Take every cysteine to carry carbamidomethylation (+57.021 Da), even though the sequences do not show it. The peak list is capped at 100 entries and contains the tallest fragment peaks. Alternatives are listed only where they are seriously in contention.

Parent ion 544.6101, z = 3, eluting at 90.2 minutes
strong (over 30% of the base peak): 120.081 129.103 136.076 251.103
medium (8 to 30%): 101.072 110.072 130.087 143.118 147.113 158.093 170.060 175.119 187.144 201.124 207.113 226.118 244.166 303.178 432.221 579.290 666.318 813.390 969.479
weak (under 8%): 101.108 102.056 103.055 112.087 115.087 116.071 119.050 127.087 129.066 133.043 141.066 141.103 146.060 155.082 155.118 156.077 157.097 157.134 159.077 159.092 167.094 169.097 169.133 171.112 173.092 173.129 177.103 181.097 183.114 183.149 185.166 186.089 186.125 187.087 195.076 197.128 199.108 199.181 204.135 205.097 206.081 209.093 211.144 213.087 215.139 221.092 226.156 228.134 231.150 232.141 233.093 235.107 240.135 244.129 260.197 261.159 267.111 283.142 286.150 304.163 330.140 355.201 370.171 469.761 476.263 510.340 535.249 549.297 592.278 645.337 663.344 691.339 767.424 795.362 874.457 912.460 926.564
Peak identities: 101.108 [a1], 102.056 [imm(E)], 112.087 [imm(R-NH3)], 120.081 [imm(F)], 158.093 [y1-NH3], 175.119 [y1], 232.141 [y2], 286.150 [y3-NH3], 303.178 [y3], 304.163 [internal-GVF], 432.221 [y4], 535.249 [b5], 579.290 [y5], 645.337 [b6-H2O], 663.344 [b6], 666.318 [y6], 813.390 [y7], 912.460 [y8], 969.479 [y9]
Proposed sequence: KFGSDKGVFSFEAGR (prob. 99%)
Elemental formula: C74H110N20O22
Precursor mass error: -1.2 ppm
Intensity explained: 30%
From protein: Docking protein 3 (DOK3, Q7L591)
Protein positions: 266-280
Neutral mass: 1630.808 Da
Order not fixed by the main ion series: K1-D5

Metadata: The sample originates from Homo sapiens. Recorded for this sample: material: peripheral blood mononuclear cells; treatment: inflammatory stimulation; extract: cytoplasmic protein fraction; method: Q Exactive, shotgun LC-MS/MS. Protein cleavage by trypsin. Fragmentation | HCD.